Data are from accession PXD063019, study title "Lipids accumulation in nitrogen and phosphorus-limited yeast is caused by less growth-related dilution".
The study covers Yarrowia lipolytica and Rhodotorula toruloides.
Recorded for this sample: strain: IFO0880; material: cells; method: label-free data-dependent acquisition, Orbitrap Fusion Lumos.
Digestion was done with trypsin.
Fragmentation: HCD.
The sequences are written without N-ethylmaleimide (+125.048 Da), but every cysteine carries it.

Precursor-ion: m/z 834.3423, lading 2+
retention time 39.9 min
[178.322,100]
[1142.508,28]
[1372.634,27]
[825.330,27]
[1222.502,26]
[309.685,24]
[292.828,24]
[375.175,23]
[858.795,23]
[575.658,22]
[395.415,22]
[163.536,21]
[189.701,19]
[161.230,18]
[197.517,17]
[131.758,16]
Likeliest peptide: (pyro)-QVCSGSTNHAEACK
ID confidence: toss-up
Peak annotations: 375.175 = y2, 825.330 = p-H2O²⁺, 1142.508 = y10, 1222.502 = b11